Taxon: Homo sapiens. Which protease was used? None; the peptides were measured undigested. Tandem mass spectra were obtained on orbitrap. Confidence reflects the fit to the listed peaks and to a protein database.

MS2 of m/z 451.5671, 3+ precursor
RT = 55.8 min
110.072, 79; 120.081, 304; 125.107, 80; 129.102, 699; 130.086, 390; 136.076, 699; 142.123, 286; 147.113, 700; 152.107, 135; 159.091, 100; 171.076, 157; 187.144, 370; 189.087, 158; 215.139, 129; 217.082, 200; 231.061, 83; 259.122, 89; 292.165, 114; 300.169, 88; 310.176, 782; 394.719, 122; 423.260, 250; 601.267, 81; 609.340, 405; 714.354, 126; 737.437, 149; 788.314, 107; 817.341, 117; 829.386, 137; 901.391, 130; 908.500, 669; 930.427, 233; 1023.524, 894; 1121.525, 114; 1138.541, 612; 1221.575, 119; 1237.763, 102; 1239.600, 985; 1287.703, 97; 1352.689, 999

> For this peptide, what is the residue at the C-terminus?
K, lysine.

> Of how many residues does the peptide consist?
A total of 11 residues.

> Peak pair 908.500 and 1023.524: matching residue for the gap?
The residue mass of aspartate (D) is 115.027, which matches the gap of 115.024.

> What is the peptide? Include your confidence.
LTDDGNKWLYK (almost certain)

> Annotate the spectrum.
prec: 1352.689
y10: 1239.600
y8: 1023.524
y2: 310.176
y1: 147.113
y1-H2O: 129.102
Imm-Y: 136.076
y7: 908.500
y4: 609.340
y1-NH3: 130.086
a2: 187.144
y3: 423.260
b8: 930.427
int. TD: 217.082
int. TD-CO: 189.087
y5: 737.437
b2: 215.139
y2-H2O: 292.165
y9-NH3: 1121.525
Imm-W: 159.091
int. WL: 300.169
int. DD: 231.061